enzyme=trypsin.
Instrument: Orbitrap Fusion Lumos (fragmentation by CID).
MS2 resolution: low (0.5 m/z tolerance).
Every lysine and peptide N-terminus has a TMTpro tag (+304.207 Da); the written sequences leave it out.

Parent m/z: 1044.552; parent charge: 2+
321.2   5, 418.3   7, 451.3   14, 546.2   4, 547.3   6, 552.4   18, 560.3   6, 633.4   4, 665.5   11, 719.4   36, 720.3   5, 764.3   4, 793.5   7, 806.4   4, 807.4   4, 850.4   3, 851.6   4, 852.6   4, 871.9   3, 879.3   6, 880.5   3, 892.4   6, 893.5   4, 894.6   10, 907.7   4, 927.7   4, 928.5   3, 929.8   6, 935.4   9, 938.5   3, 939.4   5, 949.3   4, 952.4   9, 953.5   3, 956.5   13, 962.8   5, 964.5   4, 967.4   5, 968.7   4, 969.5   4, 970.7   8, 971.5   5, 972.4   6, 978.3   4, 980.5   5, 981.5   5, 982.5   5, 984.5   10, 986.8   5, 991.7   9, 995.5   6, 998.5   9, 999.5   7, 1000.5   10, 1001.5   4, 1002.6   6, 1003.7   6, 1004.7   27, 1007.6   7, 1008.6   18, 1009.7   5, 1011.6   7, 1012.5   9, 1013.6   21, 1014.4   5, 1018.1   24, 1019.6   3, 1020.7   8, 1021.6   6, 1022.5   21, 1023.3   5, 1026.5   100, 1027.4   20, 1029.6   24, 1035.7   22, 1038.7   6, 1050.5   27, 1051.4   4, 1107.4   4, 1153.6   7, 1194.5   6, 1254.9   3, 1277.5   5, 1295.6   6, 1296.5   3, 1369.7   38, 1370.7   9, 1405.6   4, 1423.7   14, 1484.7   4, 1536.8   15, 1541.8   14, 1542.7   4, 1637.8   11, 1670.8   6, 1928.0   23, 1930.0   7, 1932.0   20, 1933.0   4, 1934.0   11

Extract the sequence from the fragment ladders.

The precursor appears at m/z 1044.552 with charge 2+; its neutral mass is 2087.089 Da.

y ions in order from the C-terminus, measured from water plus a proton (19.018):
y1 451.3: +432.3 = K(+304.21)
y2 552.4: +101.1 = T
y3 665.5: +113.1 = L/I
y4 793.5: +128.0 = Q
y5 894.6: +101.1 = T
y7 1038.7: +144.1 = tentatively G + S, order unknown
y8 1153.6: +114.9 = D
y10 1369.7: +216.1 = tentatively C + L/I, or D + T, or E + S, order unknown
y11 1484.7: +115.0 = D
y12 1541.8: +57.1 = G
y13 1670.8: +129.0 = E
Subtract the last y ion from the whole peptide (MH+): 417.3 = L/I with the terminal +304.21

b ions, from the N-terminus, starting at a proton (1.007):
b1 418.3: +417.3 = L/I with the terminal +304.21
b2 547.3: +129.0 = E
b4 719.4: +172.1 = tentatively A + T, or D + G, order unknown
b5 806.4: +87.0 = S
b6 935.4: +129.0 = E
b7 1050.5: +115.1 = D
b9 1194.5: +144.0 = tentatively G + S, order unknown
b10 1295.6: +101.1 = T
b11 1423.7: +128.1 = Q
b12 1536.8: +113.1 = L/I
b13 1637.8: +101.0 = T
From the final b ion to the full peptide (MH+, water subtracted): 432.3 = K(+304.21)

What the steps support is LEGDSED[144.0]TQLTK; they leave the rest open. L stands for leucine or isoleucine, which have the same mass.

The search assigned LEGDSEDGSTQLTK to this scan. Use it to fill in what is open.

144.0: GS, 144.053 by calculation
The whole peptide comes to 2087.088 Da, against 2087.089 measured.

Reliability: 99%
Peak labels:
451.3  y1
552.4  y2
665.5  y3
793.5  y4
894.6  y5
1038.7  y7
1153.6  y8
1369.7  y10
1484.7  y11
1541.8  y12
1670.8  y13
418.3  b1
547.3  b2
719.4  b4
806.4  b5
935.4  b6
1050.5  b7
1194.5  b9
1295.6  b10
1423.7  b11
1536.8  b12
1637.8  b13
964.5  y6-NH3
1020.7  y7-H2O
1277.5  b10-H2O
1405.6  b11-H2O
1022.5  a7
1035.7  p-H2O 2+
720.3  b4 isotope
1051.4  b7 isotope
1296.5  b10 isotope
1370.7  y10 isotope
1542.7  y12 isotope